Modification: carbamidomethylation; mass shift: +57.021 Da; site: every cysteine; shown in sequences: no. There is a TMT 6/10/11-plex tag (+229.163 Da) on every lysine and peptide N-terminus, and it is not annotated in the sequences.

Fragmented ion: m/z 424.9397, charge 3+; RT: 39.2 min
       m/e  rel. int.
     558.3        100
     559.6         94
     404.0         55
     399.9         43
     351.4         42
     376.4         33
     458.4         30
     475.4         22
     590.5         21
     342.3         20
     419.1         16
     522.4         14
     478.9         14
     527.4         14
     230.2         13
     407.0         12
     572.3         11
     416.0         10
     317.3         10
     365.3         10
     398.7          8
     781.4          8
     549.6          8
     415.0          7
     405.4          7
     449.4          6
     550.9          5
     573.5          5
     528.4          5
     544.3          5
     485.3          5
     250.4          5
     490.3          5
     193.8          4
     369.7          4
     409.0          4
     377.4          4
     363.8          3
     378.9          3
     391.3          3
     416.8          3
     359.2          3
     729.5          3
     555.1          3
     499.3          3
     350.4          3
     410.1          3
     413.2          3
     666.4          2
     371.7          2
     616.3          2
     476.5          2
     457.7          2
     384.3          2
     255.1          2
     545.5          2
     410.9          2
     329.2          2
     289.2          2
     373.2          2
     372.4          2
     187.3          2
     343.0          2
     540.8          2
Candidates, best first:
#1 SPIRDVK, 0.98
Elemental formula: C51[13C]8H103N13[15N]2O15
Bonds covered: 5 of 6
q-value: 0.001
Ion assignments: a1 = 289.2, b1 = 317.3, b4^2 = 342.3, y1 = 376.4, y1 13C = 377.4, b5^2 = 399.9, precursor-18^3 = 419.1, b6^2 = 449.4, y2-17 = 458.4, y2 = 475.4, y2 13C = 476.5, y6^2 = 478.9, b3 = 527.4, b3 13C = 528.4, y3 = 590.5

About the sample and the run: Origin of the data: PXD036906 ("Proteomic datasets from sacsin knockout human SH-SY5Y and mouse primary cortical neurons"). Organism: Mus musculus. The proteins underwent trypsin digestion. These are CID spectra. Low-resolution MS/MS; allow 0.5 m/z on fragment masses.